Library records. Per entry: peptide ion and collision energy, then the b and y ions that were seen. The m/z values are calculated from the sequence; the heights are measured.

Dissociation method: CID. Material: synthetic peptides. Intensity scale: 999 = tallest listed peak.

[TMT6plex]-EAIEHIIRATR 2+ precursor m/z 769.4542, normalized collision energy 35
347.20 86 y3
359.21 228 b1
405.22 86 b5^2+
430.25 228 b2
433.77 86 y7^2+
461.76 57 b6^2+
503.30 57 y4
518.31 29 b7^2+
543.33 200 b3
554.83 57 y9^2+
590.35 913 y10^2+
596.36 143 b8^2+
616.39 114 y5
631.87 143 b9^2+
672.38 999 b4
682.40 400 b10^2+
729.47 457 y6
809.44 143 b5
866.53 599 y7
922.52 143 b6
995.57 86 y8
1035.60 114 b7
1108.66 57 y9
1179.70 200 y10
1191.70 114 b8
1262.74 29 b9
1363.79 257 b10

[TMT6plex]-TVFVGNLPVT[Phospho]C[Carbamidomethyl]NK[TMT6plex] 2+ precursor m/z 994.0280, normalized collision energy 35
331.22 80 b1
376.28 170 y1
430.29 140 b2
490.32 50 y2
514.25 10 y6^2+
570.79 40 y7^2+
577.35 250 b3
627.81 10 y8^2+
650.35 350 y3
656.32 10 y9^2+
676.42 390 b4
705.85 170 y10^2+
733.44 250 b5
779.39 20 y11^2+
828.92 20 y12^2+
831.36 70 y4
847.49 350 b6
930.43 460 y5
960.57 999 b7
1027.48 290 y6
1057.62 20 b8
1140.57 70 y7
1156.69 190 b9
1254.61 50 y8
1311.63 190 y9
1410.70 60 y10
1497.74 20 b11
1557.77 50 y11
1611.78 30 b12
1656.84 20 y12

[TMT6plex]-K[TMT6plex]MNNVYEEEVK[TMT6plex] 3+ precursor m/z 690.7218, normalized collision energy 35
294.22 20 b1^2+
359.74 40 b2^2+
376.28 440 y1
416.76 130 b3^2+
473.78 969 b4^2+
475.34 539 y2
513.27 10 y6^2+
523.32 899 b5^2+
587.43 70 b1
604.85 999 b6^2+
669.37 779 b7^2+
676.85 20 y9^2+
718.47 20 b2
733.43 929 y4
742.37 10 y10^2+
798.41 619 b9^2+
832.51 30 b3
847.94 410 b10^2+
862.47 450 y5
946.55 50 b4
1025.54 529 y6
1045.62 80 b5
1124.60 60 y7
1208.69 30 b6
1238.65 20 y8
1337.73 20 b7
1352.69 10 y9
1466.77 10 b8
1483.73 10 y10

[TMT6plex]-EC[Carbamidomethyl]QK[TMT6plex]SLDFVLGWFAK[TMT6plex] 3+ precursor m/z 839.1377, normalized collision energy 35
359.21 20 b1
376.28 170 y1
447.31 180 y2
502.78 40 b4^2+
546.30 40 b5^2+
594.38 310 y3
602.84 30 b6^2+
647.30 40 b3
660.36 999 b7^2+
733.89 460 b8^2+
780.46 200 y4
783.42 909 b9^2+
868.48 400 b11^2+
935.06 10 y12^2+
950.57 220 y6
961.52 150 b12^2+
1035.05 210 b13^2+
1049.63 40 y7
1070.57 110 b14^2+
1079.10 40 y14^2+
1091.59 10 b5
1196.70 210 y8
1311.73 30 y9
1319.70 20 b7
1565.84 20 b9
1678.92 10 b10

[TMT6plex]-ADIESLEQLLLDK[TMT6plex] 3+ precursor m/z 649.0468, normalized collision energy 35
376.28 493 y1
415.78 55 y5^2+
479.81 27 y6^2+
491.30 999 y2
544.33 27 y7^2+
600.87 55 y8^2+
604.39 602 y3
658.36 82 b4
708.91 14 y10^2+
717.47 192 y4
745.39 14 b5
858.48 82 b6
987.52 27 b7
1115.58 27 b8
1228.66 27 b9

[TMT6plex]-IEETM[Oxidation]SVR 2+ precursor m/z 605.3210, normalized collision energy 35
343.25 599 b1
472.30 999 b2
609.30 400 y5
702.39 400 b4
738.35 400 y6
849.42 200 b5
867.39 599 y7
936.45 200 b6
1035.52 400 b7

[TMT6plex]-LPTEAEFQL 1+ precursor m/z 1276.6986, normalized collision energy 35
541.35 70 b3
670.40 230 b4
736.35 10 y6
741.43 180 b5
870.48 629 b6
934.45 430 y8
1017.55 559 b7
1145.60 999 b8

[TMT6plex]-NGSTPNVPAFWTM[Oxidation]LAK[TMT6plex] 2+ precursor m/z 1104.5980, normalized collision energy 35
344.21 50 b1
376.28 180 y1
401.23 40 b2
447.31 80 y2
488.27 140 b3
560.40 80 y3
589.31 470 b4
686.37 20 b5
704.90 30 y10^2+
707.43 30 y4
761.92 10 y11^2+
800.41 280 b6
808.48 100 y5
810.44 40 y12^2+
899.48 999 b7
904.48 20 y14^2+
933.00 30 y15^2+
994.56 130 y6
996.53 30 b8
1067.57 140 b9
1141.63 60 y7
1212.66 20 y8
1214.64 160 b10
1309.72 709 y9
1400.72 100 b11
1408.79 40 y10
1501.76 40 b12
1619.88 370 y12
1648.80 20 b13
1720.93 40 y13
1761.88 30 b14
1832.92 70 b15
1864.98 40 y15

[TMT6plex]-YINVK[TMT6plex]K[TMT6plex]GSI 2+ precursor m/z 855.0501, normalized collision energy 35
393.23 470 b1
495.84 50 y5^2+
506.32 320 b2
538.85 90 b5^2+
545.37 80 y6^2+
602.39 200 y7^2+
620.36 390 b3
633.41 340 y4
658.94 320 y8^2+
717.48 779 b6^2+
719.43 310 b4
745.99 609 b7^2+
789.50 999 b8^2+
990.67 589 y5
1076.69 300 b5
1089.74 230 y6
1203.78 789 y7
1316.87 470 y8

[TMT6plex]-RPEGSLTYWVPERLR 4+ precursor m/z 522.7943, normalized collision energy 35
175.12 86 y1
193.64 34 b1^2+
222.66 138 y3^2+
257.16 17 y6^3+
288.20 52 y2
306.69 86 b3^2+
319.19 17 y7^3+
335.20 17 b4^2+
335.70 465 y5^2+
373.54 34 y8^3+
378.71 34 b5^2+
385.24 103 y6^2+
386.27 500 b1
407.22 69 y9^3+
435.26 52 b6^2+
444.30 103 y3
473.93 69 y11^3+
478.28 172 y7^2+
483.32 52 b2
485.78 224 b7^2+
492.94 17 y12^3+
535.95 17 y13^3+
559.81 155 y8^2+
567.31 879 b8^2+
568.30 517 y14^3+
573.35 52 y4
600.99 568 b13^3+
610.33 293 y9^2+
612.37 86 b3
638.69 138 b14^3+
660.35 999 b9^2+
666.87 69 y10^2+
669.39 69 b4
670.40 723 y5
709.89 172 b10^2+
710.39 190 y11^2+
738.90 224 y12^2+
758.41 34 b11^2+
769.47 52 y6
822.93 52 b12^2+
851.95 86 y14^2+
869.50 17 b6
970.55 34 b7
1133.62 69 b8

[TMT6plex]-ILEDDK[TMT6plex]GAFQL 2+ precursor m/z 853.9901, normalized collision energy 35
343.25 230 b1
456.34 130 b2
478.27 10 y4
535.29 10 y5
585.38 200 b3
586.85 190 b6^2+
615.36 110 b7^2+
650.88 579 b8^2+
682.87 10 y10^2+
700.41 679 b4
724.41 529 b9^2+
788.44 999 b10^2+
815.43 929 b5
892.55 829 y6
1007.57 599 y7
1122.60 220 y8
1172.69 40 b6
1229.71 20 b7
1251.64 170 y9
1300.75 60 b8
1364.73 330 y10
1447.82 50 b9

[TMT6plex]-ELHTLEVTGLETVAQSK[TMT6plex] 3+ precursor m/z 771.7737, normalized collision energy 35
355.71 11 b4^2+
359.21 11 b1
376.28 307 y1
463.31 450 y2
476.77 88 b6^2+
526.30 99 b7^2+
576.83 66 b8^2+
591.37 384 y3
605.34 198 b9^2+
609.36 22 b3
661.88 143 b10^2+
662.40 736 y4
726.40 516 b11^2+
745.92 22 y12^2+
761.47 88 y5
776.92 77 b12^2+
823.49 33 b5
826.46 220 b13^2+
852.98 33 y14^2+
862.52 999 y6
926.01 977 b15^2+
952.53 55 b6
969.52 878 b16^2+
978.05 33 y16^2+
991.56 66 y7
1051.60 77 b7
1152.65 22 b8
1161.67 22 y9
1322.75 11 b10